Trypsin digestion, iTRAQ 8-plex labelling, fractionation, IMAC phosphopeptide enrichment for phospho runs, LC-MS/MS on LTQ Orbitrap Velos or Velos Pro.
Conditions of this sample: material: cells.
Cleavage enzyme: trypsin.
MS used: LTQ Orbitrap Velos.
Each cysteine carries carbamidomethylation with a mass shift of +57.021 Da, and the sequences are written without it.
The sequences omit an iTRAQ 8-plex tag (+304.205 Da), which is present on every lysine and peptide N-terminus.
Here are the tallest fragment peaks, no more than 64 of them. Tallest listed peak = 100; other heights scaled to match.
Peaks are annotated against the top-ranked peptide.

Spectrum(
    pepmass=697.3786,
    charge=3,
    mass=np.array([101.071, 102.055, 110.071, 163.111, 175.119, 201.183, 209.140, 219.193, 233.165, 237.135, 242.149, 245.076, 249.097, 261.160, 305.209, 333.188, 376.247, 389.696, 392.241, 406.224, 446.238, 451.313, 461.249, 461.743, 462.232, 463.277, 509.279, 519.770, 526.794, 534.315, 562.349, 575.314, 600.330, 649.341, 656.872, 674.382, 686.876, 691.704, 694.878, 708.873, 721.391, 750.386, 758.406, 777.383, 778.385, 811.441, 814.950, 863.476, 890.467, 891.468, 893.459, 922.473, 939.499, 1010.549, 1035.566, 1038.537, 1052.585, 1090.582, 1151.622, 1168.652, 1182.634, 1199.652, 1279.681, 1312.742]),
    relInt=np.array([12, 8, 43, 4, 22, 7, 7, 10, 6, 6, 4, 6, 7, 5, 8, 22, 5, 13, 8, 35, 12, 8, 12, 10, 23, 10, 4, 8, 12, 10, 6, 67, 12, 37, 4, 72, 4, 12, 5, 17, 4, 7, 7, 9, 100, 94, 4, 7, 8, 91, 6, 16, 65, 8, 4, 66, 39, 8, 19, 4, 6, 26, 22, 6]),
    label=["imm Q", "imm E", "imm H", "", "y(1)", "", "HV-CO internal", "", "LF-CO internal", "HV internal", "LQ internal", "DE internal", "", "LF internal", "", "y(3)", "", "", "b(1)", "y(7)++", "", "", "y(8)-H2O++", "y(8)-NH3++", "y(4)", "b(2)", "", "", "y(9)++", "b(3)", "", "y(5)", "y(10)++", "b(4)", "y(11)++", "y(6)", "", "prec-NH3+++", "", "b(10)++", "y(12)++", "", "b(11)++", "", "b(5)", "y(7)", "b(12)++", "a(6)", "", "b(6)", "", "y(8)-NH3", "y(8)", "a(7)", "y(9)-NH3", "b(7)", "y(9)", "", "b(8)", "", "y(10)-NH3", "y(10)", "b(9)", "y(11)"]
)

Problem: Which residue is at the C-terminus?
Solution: Arginine (R).

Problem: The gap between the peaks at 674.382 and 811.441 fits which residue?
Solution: The two peaks differ by 137.059; this matches histidine (H), residue mass 137.059.

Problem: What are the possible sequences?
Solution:
#1 SAADELFLQHVLESAR (0.99)